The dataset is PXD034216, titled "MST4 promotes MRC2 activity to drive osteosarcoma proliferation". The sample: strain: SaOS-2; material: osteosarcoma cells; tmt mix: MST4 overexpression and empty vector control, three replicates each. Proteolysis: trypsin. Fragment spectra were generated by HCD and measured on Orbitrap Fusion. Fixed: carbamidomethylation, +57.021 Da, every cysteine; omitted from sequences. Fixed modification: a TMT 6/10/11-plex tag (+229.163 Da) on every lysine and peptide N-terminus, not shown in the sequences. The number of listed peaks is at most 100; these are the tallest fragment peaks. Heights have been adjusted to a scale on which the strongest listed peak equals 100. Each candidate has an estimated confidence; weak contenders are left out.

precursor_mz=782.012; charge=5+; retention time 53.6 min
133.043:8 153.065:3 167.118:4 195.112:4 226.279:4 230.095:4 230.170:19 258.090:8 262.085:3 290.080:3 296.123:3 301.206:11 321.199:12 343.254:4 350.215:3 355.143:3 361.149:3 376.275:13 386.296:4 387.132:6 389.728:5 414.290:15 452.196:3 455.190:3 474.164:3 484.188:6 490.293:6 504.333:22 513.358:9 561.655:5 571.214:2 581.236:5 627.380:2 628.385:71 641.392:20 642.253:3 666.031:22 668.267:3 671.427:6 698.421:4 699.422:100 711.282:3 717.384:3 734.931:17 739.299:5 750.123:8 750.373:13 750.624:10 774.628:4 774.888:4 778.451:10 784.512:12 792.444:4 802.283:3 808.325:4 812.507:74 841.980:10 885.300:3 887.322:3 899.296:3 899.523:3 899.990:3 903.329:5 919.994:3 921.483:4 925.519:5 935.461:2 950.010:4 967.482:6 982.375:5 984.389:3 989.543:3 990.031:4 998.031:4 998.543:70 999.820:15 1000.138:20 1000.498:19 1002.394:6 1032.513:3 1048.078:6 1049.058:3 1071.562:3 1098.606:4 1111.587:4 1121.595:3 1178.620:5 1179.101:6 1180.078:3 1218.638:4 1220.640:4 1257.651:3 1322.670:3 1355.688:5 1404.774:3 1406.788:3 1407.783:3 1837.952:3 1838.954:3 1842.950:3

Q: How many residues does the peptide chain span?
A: Peptide length = 28 residues.

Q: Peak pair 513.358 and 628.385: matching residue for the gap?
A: The spacing of 115.027 matches aspartate (D), whose residue mass is 115.027.

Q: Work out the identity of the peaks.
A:
m/z 376.275: y1 +K
m/z 504.333: y2 +Q
m/z 641.392: y3 +H
m/z 321.199: y3^2
m/z 778.451: y4 +H
m/z 389.728: y4^2
m/z 925.519: y5 +F
m/z 1111.587: y6 +W
m/z 734.931: y7^2 +K
m/z 490.293: y7^3
m/z 792.444: y8^2 +D
m/z 841.980: y9^2 +V
m/z 561.655: y9^3
m/z 950.010: y11^2 +TD
m/z 998.543: y12^2 +P
m/z 666.031: y12^3
m/z 1048.078: y13^2 +V
m/z 1098.606: y14^2 +T
m/z 1178.620: y15^2 +C
m/z 1257.651: y17^2 +SA
m/z 967.482: y20^3 +PCE
m/z 999.820: y21^3 +P
m/z 301.206: b1 +A
m/z 414.290: b2 +I
m/z 513.358: b3 +V
m/z 628.385: b4 +D
m/z 699.422: b5 +A
m/z 812.507: b6 +L
m/z 989.543: y12-H2O^2
m/z 990.031: y12-NH3^2
m/z 386.296: a2
m/z 671.427: a5
m/z 784.512: a6
m/z 167.118: PP-CO internal
m/z 195.112: PP internal
m/z 230.095: PC-CO internal
m/z 258.090: PC internal
m/z 262.085: CT internal
m/z 290.080: CE internal
m/z 355.143: PPC internal
m/z 387.132: PCE internal
m/z 452.196: PPPC internal
m/z 474.164: PCES internal
m/z 484.188: PPCE internal
m/z 571.214: PPCES internal
m/z 581.236: PPPCE internal
m/z 642.253: PPCESA internal
m/z 668.267: PPPCES internal
m/z 133.043: imm(C(cam))
m/z 230.170: tag ion

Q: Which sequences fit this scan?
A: AIVDALPPPCESACTVPTDVDKWFHHQK
Probability correct: 99%
Other contenders: none in contention

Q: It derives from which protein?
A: Inorganic pyrophosphatase (PPA1, Q15181), residues 261 to 288.

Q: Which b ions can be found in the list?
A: b1, b2, b3, b4, b5 and b6.

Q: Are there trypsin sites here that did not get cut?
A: 1, on the C-terminal side of K22.